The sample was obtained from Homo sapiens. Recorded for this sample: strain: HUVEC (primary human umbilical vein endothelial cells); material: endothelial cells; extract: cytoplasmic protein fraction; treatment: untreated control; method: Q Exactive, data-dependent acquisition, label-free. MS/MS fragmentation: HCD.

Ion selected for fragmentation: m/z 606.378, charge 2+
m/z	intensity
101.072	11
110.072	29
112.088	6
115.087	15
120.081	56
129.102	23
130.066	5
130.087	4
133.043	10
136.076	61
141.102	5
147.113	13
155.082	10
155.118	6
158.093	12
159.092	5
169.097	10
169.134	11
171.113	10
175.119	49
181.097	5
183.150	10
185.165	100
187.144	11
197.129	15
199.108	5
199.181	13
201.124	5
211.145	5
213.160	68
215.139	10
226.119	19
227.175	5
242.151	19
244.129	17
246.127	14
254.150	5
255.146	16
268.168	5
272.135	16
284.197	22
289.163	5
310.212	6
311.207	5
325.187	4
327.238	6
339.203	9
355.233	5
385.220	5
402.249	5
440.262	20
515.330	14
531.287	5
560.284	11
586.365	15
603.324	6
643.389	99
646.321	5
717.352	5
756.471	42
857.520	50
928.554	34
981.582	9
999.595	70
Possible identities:
1) LVAATLGAILNR, 99%
Molecular formula: C54H98N16O15
Intensity explained: 64%
Protein: Hexokinase-1 (HK1, P19367)
Protein positions: 385-396
Organism: Homo sapiens
Stretches of unproven order: L1-V2
Annotated peaks:
mz,ion
175.12,y1
289.16,y2
402.25,y3
515.33,y4
586.37,y5
643.39,y6
756.47,y7
857.52,y8
928.55,y9
999.60,y10
213.16,b2
284.20,b3
355.23,b4
158.09,y1-NH3
272.14,y2-NH3
385.22,y3-NH3
981.58,y10-H2O
185.17,a2
327.24,a4
171.11,internal VA
187.14,internal TL-CO
197.13,internal TL-H2O
199.18,internal IL-CO
215.14,internal TL
226.12,internal AAT-H2O
227.18,internal IL
242.15,internal VAA
244.13,internal AAT
112.09,immonium R-NH3